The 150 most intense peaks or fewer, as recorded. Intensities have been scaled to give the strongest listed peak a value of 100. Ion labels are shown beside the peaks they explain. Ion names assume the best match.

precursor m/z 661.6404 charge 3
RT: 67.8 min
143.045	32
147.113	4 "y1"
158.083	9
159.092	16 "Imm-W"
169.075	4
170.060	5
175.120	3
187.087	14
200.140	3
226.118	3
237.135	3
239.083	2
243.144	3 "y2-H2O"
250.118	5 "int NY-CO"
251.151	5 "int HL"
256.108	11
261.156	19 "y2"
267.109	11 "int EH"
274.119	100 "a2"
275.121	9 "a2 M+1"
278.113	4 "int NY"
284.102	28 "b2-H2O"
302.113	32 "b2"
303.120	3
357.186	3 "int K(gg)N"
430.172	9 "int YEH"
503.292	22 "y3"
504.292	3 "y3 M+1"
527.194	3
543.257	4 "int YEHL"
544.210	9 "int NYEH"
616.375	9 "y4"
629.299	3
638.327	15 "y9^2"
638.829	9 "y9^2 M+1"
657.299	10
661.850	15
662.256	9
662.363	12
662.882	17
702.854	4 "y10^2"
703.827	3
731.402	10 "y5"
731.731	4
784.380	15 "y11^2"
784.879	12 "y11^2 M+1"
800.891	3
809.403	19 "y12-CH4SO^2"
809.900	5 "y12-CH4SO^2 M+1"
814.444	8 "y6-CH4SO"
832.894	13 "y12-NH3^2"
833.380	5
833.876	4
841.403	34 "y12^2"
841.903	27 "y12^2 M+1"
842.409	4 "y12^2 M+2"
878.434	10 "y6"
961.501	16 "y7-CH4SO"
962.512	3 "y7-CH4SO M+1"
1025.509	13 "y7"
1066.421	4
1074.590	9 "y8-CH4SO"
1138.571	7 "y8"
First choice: DWNYEHLFM(ox)DIK(gg)NK (near certain)
Calculated monoisotopic mass: 1981.8992 Da; Precursor mass error: +0.1 ppm; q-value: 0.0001; Neutral mass: 1981.899 Da

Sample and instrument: Taxon: Mus musculus. The sample: material: macrophages; treatment: vehicle (PBS); extract: K-ε-GG ubiquitin remnant peptide enrichment. Digest: trypsin. MS instrument: Q Exactive | fragmentation: HCD.